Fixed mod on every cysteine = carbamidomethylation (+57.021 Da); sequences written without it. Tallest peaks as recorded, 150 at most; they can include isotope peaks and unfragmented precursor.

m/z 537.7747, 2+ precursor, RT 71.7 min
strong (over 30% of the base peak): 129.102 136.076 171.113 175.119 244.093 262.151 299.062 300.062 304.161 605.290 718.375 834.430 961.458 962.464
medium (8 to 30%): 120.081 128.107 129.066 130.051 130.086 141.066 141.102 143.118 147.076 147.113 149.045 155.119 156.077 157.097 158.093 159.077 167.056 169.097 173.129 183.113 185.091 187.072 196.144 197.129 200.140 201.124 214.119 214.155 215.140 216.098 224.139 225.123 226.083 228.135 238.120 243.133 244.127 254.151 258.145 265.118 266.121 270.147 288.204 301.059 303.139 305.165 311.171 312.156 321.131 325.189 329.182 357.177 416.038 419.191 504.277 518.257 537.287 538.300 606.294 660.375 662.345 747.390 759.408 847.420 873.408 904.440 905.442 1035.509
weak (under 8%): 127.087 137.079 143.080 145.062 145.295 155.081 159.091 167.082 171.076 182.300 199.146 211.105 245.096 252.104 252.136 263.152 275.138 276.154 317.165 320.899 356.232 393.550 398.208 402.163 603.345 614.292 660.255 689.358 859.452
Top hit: IGGELSVDER (99%)
Modified residues: none | Precursor mass error: -0.4 ppm | Share of listed intensity explained: 37% | Bond coverage: 9 of 9 | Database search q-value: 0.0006 | Observed mass: 1073.535 Da | Order not shown by the fragments: none
What each peak is:
- 304.16: y_2
- 961.46: y_9
- 175.12: y_1
- 605.29: y_5
- 718.38: y_6
- 962.46: y_9 13C
- 171.11: b_2
- 244.09: internal GGE
- 228.14: b_3
- 904.44: y_8
- 143.12: a_2
- 158.09: y_1-NH3
- 905.44: y_8 13C
- 357.18: b_4
- 226.08: internal GGE-H2O
- 305.17: y_2 13C
- 606.29: y_5 13C
- 200.14: a_3
- 847.42: y_7
- 419.19: y_3
- 518.26: y_4
- 245.10: internal GGE 13C
- 402.16: y_3-NH3
Probable co-eluting peptide: QLSSGVSEIR (2+, m/z 538.29): y_2 288.20, b_3 329.18, y_4 504.28, y_5 603.35, y_8 834.43

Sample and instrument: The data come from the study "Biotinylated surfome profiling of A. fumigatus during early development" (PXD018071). Organism: Aspergillus fumigatus CEA10. Experimental condition: strain: CEA10; extract: SDS buffer extract. Digestion: trypsin. The experiment used Q Exactive HF as its mass spectrometer.